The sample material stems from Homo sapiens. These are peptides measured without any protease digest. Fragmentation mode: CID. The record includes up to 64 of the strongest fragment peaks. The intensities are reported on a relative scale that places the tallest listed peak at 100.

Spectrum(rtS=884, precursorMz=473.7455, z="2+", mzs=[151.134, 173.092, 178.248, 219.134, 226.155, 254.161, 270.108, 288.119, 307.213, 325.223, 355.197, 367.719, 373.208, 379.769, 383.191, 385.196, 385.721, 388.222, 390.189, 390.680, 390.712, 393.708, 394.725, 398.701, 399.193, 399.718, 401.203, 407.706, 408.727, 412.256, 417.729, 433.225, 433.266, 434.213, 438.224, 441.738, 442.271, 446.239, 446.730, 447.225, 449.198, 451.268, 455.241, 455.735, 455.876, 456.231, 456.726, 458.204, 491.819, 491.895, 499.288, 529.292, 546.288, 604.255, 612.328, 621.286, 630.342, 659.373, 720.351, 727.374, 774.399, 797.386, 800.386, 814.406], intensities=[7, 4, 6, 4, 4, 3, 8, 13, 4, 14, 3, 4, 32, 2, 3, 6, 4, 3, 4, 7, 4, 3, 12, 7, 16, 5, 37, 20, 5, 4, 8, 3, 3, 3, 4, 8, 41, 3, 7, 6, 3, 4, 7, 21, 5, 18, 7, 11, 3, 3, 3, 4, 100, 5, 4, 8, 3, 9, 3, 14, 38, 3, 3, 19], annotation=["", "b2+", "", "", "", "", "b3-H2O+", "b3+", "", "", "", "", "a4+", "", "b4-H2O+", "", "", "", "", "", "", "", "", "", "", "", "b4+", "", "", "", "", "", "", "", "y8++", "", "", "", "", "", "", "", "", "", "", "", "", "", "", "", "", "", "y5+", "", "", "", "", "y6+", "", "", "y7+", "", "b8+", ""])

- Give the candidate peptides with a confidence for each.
  ATDIPSSQK
Certainty: secure, 99%
Probable co-eluting peptide: KPVSSNNSL/2 at m/z 473.25, with 219.13 [y2+] | 226.16 [b2+] | 325.22 [b3+] | 412.26 [b4+] | 499.29 [b5+] | 621.29 [y6+] | 720.35 [y7+] | 727.37 [b7+] | 814.41 [b8+]